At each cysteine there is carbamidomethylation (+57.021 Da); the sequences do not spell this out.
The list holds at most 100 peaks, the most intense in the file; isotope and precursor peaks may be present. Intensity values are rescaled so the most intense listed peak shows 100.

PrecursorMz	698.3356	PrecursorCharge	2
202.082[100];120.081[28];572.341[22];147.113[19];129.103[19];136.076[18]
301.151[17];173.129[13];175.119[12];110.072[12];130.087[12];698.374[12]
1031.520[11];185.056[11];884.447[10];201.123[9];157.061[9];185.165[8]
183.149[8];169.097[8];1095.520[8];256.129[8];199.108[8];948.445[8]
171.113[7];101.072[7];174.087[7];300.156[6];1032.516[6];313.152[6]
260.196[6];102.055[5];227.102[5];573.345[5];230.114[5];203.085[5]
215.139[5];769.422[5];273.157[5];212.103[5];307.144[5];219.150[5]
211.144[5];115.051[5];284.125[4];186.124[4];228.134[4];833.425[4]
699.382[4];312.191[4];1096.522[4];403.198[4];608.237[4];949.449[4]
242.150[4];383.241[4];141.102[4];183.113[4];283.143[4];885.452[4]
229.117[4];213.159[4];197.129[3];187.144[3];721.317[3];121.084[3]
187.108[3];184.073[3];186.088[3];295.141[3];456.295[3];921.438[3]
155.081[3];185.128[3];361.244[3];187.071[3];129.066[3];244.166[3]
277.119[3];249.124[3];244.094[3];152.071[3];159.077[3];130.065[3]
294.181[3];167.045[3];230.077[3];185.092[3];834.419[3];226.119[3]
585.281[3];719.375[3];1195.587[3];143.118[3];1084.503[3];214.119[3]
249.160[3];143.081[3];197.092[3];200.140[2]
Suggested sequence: SNVFDNM(+15.99)PNTLK (confident, 99%)
PTMs: oxidation on M7
Formula: C59H94N16O21S
Theoretical neutral mass: 1394.6500 Da
Precursor error: +4.7 ppm
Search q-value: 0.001
Protein's organism: Caenorhabditis elegans
Order not fixed by the main ion series: S1-N2, P8-N9
Fragment ions: 147.113 y1; 260.196 y2; 361.244 y3; 572.341 y5; 719.375 y6; 833.425 y7; 948.445 y8; 1095.520 y9; 202.082 b2; 301.151 b3; 129.103 y1-H2O; 130.087 y1-NH3; 769.422 y7-CH4SO; 884.447 y8-CH4SO; 1031.520 y9-CH4SO; 184.073 b2-H2O; 185.056 b2-NH3; 283.143 b3-H2O; 284.125 b3-NH3; 174.087 a2; 273.157 a3; 186.124 internal NV-CO; 187.144 internal TL-CO; 197.129 internal TL-H2O; 212.103 internal PN; 214.119 internal NV; 215.139 internal TL; 230.077 internal DN; 295.141 internal PNT-H2O; 313.152 internal PNT; 120.081 immonium F; 121.084 immonium F isotope; 203.085 b2 isotope; 573.345 y5 isotope; 885.452 y8-CH4SO isotope; 949.449 y8 isotope; 1032.516 y9-CH4SO isotope; 1096.522 y9 isotope

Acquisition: Species listed for the study: Caenorhabditis elegans and Homo sapiens. Protease: trypsin. Precursors were fragmented using HCD; instrument: Q Exactive HF.